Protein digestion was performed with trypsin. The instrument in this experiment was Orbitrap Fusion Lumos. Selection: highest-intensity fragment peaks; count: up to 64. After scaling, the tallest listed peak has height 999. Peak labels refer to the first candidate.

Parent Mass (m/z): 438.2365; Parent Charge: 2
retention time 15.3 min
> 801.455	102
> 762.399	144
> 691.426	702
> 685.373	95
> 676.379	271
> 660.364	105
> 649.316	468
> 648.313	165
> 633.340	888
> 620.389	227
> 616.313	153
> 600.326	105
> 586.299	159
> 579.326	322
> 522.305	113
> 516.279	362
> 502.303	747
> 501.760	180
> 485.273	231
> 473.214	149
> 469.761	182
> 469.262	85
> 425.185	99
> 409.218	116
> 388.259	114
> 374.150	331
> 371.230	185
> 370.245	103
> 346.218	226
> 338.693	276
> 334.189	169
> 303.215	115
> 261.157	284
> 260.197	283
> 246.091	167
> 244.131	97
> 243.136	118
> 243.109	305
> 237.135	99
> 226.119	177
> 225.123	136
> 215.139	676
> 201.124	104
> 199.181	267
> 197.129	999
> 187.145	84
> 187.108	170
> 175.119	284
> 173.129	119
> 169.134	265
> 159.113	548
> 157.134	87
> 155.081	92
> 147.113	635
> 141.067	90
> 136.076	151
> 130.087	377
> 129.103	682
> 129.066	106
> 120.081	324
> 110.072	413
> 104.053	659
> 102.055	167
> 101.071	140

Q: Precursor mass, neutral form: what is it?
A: The expression (m/z − 1.00728) × 2 evaluates to 874.458 Da.

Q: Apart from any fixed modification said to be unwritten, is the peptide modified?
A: No.

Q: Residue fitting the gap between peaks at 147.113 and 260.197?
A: The difference is 113.084, which corresponds to leucine or isoleucine (L/I), residue mass 113.084.

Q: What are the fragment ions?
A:
* 633.340 = y5
* 502.303 = y4
* 129.103 = y1-H2O
* 215.139 = a2
* 104.053 = immonium M
* 147.113 = y1
* 130.087 = y1-NH3
* 374.150 = int. MNQ
* 260.197 = y2
* 485.273 = y4-NH3
* 371.230 = y3-NH3
* 102.055 = a1
* 616.313 = y5-NH3
* 101.071 = immonium Q
* 225.123 = b2-H2O
* 243.136 = b2
* 388.259 = y3
* 370.245 = y3-H2O

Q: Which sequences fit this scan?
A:
1) ELMNQIK (near certain)

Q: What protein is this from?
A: Sigma-54 dependent transcriptional regulator (VC_0665, Q9KU59), residues 358 to 364.

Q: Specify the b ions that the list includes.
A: b2.

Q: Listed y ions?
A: y1, y2, y3, y4 and y5.